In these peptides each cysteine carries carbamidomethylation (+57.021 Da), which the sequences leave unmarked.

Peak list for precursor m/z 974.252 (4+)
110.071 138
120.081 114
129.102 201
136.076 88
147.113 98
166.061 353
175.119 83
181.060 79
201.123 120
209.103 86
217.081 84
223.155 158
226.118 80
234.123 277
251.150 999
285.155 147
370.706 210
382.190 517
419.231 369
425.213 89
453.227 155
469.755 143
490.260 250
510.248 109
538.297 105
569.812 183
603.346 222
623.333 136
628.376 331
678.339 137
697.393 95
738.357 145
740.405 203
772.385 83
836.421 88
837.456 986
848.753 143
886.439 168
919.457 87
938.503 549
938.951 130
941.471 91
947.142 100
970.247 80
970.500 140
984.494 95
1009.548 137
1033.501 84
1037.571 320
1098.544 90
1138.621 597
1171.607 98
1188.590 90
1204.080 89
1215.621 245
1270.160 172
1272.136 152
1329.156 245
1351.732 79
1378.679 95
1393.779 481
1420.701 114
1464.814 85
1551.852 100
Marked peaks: 147.113 is y1 +K, 490.260 is y5, 603.346 is y6 +L, 740.405 is y7 +H, 370.706 is y7²⁺, 837.456 is y8 +P, 419.231 is y8²⁺, 938.503 is y9 +T, 469.755 is y9²⁺, 1037.571 is y10 +V, 1138.621 is y11 +T, 569.812 is y11²⁺, 1351.732 is y13 +NV, 1009.548 is y19²⁺, 1270.160 is y24²⁺, 1171.607 is y33³⁺, 251.150 is b2 +IH, 382.190 is b3 +M, 453.227 is b4 +A, 510.248 is b5 +G, 623.333 is b6 +I, 738.357 is b7 +D, 984.494 is b9 +VF, 1098.544 is b10 +N, 678.339 is b12²⁺ +KE, 938.951 is b17²⁺, 772.385 is b21³⁺, 1272.136 is b23²⁺ +LD, 1329.156 is b24²⁺ +N, 886.439 is b24³⁺, 1378.679 is b25²⁺ +V, 919.457 is b25³⁺, 129.102 is y1-H2O, 1420.701 is b26-NH3²⁺, 223.155 is a2, 201.123 is internal VT, 217.081 is internal TD, 110.071 is immonium H, 120.081 is immonium F
Top hit: IHMAGIDVFNKEPATDHPLLDLDNVTVTPHLGANTK
Reliability: 99%
Elemental formula: C172H273N47O54S
Theoretical neutral mass: 3892.9782 Da
Intensity explained: 71%
Bond coverage: 21 of 35
Observed mass: 3892.979 Da
Order taken from the database: I1-H2, V8-F9, K11-E12, P13-H17, P18-D21, L22-D23, G32-T35

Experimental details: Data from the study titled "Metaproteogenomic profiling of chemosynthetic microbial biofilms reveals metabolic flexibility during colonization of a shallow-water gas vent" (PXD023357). Conditions of this sample: organism: microbial mat metagenome (Epsilon- and Gammaproteobacteria); material: filamentous microbial biofilm; setting: shallow-water marine gas vent, about 3 m depth; extract: total protein, Laemmli buffer and urea, in-gel trypsin digest; method: label-free nanoLC-MS/MS, C18, Q Exactive HF, data-dependent acquisition. Protein digestion was performed with trypsin.